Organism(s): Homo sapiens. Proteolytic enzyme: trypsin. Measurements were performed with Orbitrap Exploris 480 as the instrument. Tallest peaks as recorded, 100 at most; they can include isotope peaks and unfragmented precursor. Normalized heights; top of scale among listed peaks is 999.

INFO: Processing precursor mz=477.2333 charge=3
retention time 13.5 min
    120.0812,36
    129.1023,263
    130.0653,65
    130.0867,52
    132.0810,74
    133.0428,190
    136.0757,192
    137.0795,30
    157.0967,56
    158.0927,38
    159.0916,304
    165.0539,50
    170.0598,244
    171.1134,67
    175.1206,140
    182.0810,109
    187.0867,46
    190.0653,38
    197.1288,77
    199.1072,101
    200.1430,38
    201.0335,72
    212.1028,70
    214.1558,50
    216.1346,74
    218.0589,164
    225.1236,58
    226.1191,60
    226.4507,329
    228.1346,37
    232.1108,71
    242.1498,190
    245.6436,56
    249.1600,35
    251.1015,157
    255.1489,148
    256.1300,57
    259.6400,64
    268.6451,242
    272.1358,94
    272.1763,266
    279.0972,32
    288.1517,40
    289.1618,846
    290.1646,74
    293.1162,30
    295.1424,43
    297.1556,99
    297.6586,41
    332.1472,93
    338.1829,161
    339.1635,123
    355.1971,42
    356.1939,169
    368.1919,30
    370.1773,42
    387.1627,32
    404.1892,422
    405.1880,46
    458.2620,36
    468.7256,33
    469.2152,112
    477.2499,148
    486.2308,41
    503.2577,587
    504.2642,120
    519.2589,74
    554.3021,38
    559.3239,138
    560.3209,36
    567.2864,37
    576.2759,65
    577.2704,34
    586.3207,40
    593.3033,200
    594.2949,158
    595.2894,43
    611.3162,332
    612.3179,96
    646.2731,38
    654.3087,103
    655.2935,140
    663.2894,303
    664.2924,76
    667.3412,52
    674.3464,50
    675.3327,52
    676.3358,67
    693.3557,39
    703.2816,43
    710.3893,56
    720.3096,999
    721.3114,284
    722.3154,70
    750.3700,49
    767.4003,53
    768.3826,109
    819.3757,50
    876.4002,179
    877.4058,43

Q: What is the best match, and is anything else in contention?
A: QLNPTGVGC[Carbamidomethyl]VDNR (confident)

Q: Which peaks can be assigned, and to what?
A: 175.12 is y1 | 289.16 is y2 | 404.19 is y3 | 503.26 is y4 | 663.29 is y5 | 332.15 is y5²⁺ | 720.31 is y6 | 819.38 is y7 | 876.40 is y8 | 242.15 is b2 | 356.19 is b3 | 611.32 is b6 | 710.39 is b7 | 767.40 is b8 | 158.09 is y1-NH3 | 272.14 is y2-NH3 | 387.16 is y3-NH3 | 486.23 is y4-NH3 | 703.28 is y6-NH3 | 225.12 is b2-NH3 | 338.18 is b3-H2O | 339.16 is b3-NH3 | 593.30 is b6-H2O | 594.29 is b6-NH3 | 693.36 is b7-NH3 | 214.16 is a2 | 129.10 is internal GV-CO | 157.10 is internal GV | 171.11 is internal PT-CO | 190.07 is internal GC[Carbamidomethyl]-CO | 199.11 is internal PT | 212.10 is internal NP | 218.06 is internal GC[Carbamidomethyl] | 228.13 is internal LN | 256.13 is internal PTG | 355.20 is internal PTGV | 133.04 is immonium C(cam) | 290.16 is y2+i | 504.26 is y4+i | 612.32 is b6+i | 664.29 is y5+i | 721.31 is y6+i | 722.32 is y6+2i | 877.41 is y8+i